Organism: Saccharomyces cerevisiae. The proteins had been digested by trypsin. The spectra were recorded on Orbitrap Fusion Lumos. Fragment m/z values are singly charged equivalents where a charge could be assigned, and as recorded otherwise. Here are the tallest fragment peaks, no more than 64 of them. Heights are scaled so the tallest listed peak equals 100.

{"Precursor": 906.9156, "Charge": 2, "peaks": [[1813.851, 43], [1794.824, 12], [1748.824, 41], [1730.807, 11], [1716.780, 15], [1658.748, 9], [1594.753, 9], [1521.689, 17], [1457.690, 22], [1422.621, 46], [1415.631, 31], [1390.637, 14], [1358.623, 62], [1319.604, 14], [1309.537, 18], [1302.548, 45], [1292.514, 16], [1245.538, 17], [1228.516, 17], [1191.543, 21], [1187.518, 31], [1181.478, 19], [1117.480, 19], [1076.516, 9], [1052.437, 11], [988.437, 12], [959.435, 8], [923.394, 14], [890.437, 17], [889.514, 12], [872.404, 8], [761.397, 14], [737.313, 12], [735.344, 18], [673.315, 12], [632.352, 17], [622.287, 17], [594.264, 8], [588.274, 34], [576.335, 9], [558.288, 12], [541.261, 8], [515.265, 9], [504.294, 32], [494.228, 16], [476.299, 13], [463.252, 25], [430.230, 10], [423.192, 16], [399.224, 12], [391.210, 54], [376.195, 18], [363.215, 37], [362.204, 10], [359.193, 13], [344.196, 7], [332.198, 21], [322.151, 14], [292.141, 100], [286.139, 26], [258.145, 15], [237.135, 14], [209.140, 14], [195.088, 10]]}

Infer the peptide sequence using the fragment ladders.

At charge 2+, a precursor m/z of 906.9156 gives a neutral mass of 1811.817 Da.

y ladder, read from the C-terminal end, beginning with water plus a proton (19.018):
y? 423.192: +404.174 = a gap that this step does not resolve
y? 494.228: +71.036 = A
y? 622.287: +128.059 = Q
y? 737.313: +115.026 = D
y? 923.394: +186.081 = W
y? 1052.437: +129.043 = E
y? 1181.478: +129.041 = E
y? 1309.537: +128.059 = Q
y? 1422.621: +113.084 = L/I
y? 1521.689: +99.068 = V
y? 1658.748: +137.059 = H
The whole peptide (MH+) lies 154.08 above the last y ion, matching possibly G + P

In the b series, reading runs from the N-terminus and begins at a proton (1.007):
b? 292.141: +291.134 = possibly Q + Y
b? 391.210: +99.069 = V
b? 504.294: +113.084 = L/I
b? 632.352: +128.058 = Q
b? 761.397: +129.045 = E
b? 890.437: +129.040 = E
b? 1076.516: +186.079 = W
b? 1191.543: +115.027 = D
b? 1319.604: +128.061 = Q
b? 1390.637: +71.033 = A
From the last b ion up to MH+ less water: 404.18 = a gap that this step does not resolve

That gives <gap 154.08>HVLQEEWDQA<gap 404.174>; these steps do not settle the rest. Any L could be I.

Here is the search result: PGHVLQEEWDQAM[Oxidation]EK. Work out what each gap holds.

PG weighs 154.074, for the gap of 154.08.
M[Oxidation]EK weighs 404.173, for the gap of 404.174.
Peptide mass: 1811.815 Da (calculated).

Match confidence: 99%
What each peak is: 195.088: int. GH; 209.140: int. HV-CO; 237.135: int. HV; 258.145: y2-H2O; 292.141: b3; 359.193: y3-CH4SO; 363.215: a4; 391.210: b4; 423.192: y3; 430.230: y4-CH4SO; 476.299: a5; 494.228: y4; 504.294: b5; 558.288: y5-CH4SO; 622.287: y5; 632.352: b6; 673.315: y6-CH4SO; 737.313: y6; 761.397: b7; 890.437: b8; 923.394: y7; 988.437: y8-CH4SO; 1052.437: y8; 1076.516: b9; 1117.480: y9-CH4SO; 1181.478: y9; 1191.543: b10; 1245.538: y10-CH4SO; 1292.514: y10-NH3; 1309.537: y10; 1319.604: b11; 1358.623: y11-CH4SO; 1390.637: b12; 1422.621: y11; 1457.690: y12-CH4SO; 1521.689: y12; 1594.753: y13-CH4SO; 1658.748: y13